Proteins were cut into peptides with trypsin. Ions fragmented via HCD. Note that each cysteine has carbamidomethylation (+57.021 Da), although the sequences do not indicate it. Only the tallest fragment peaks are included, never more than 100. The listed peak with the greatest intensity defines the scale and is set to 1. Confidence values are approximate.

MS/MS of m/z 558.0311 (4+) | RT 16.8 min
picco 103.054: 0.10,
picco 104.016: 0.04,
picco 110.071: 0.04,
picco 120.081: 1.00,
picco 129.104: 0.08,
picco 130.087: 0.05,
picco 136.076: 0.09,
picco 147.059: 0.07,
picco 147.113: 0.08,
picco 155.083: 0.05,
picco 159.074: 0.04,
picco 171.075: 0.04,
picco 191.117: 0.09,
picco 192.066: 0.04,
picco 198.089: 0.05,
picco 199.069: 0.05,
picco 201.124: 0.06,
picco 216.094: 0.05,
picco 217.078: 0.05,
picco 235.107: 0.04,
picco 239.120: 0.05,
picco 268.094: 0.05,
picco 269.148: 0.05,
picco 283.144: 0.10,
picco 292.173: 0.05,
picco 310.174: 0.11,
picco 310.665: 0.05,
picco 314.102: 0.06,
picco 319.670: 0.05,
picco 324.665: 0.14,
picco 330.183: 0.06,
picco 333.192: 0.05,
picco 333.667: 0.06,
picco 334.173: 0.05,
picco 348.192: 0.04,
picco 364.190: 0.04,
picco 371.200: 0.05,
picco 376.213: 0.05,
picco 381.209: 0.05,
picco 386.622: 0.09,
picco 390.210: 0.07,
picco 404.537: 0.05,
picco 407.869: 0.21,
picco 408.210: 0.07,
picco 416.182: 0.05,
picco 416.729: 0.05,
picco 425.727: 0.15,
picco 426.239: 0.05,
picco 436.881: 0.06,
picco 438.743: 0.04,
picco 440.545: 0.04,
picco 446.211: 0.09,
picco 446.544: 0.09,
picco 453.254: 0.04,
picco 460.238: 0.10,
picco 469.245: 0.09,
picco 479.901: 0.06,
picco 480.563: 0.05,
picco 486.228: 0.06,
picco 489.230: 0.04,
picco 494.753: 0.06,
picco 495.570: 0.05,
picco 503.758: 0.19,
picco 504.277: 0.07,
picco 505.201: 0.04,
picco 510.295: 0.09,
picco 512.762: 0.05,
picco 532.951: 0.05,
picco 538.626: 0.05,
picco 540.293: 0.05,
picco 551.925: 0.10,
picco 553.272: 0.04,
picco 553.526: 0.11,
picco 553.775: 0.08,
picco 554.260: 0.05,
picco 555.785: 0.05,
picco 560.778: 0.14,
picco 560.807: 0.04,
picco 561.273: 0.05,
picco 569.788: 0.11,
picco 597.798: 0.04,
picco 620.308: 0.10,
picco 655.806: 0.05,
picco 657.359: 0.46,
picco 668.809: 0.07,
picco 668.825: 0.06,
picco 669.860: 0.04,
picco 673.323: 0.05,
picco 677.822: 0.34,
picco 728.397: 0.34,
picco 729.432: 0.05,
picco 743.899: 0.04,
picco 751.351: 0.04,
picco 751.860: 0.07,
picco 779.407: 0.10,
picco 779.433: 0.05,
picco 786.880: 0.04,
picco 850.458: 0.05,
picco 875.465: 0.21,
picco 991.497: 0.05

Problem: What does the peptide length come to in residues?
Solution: It has 20 residues.

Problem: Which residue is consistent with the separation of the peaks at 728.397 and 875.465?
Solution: The interval measures 147.068 and matches phenylalanine (F), residue mass 147.068.

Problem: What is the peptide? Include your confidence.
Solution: {"RVDGHTLASSNTDFAFSLYK": "99%"}

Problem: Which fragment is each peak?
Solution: b2-17^2 at 120.081; y5 at 657.359; y6 at 728.397; b13^2 at 677.822; y7 at 875.465; b10-18^2 at 503.758; b8^2 at 425.727; b6-18^2 at 324.665; b11-18^2 at 560.778; b11^2 at 569.788; p-18^4 at 553.526; y2 at 310.174; b9-18^2 at 460.238; b12^2 at 620.308; b7 at 779.407; b5^2 at 283.144; b9^2 at 469.245; Y immonium at 136.076; y4 at 510.295; p-17^4 at 553.775; y1 at 147.113; y1-18 at 129.104; b7^2 at 390.210; b13-18^2 at 668.809; SL internal at 201.124; FSL-18 internal at 330.183; b6^2 at 333.667; b11-17^2 at 561.273; b7-18^2 at 381.209; b10^2 at 512.762; b8 at 850.458; y1-17 at 130.087; b8-18^2 at 416.729; b3 at 371.200; b14^2 at 751.351; b15^2 at 786.880; FSL internal at 348.192; FS internal at 235.107; H immonium at 110.071

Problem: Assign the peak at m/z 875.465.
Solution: m/z 875.465 = y7; the last 7 residues (FAFSLYK), charge 1+.

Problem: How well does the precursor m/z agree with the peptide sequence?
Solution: Referenced to the computed m/z of 558.0288, the error is +4.1 ppm.

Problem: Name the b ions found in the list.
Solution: b3, b5, b6, b7, b8, b9, b10, b11, b12, b13, b14 and b15.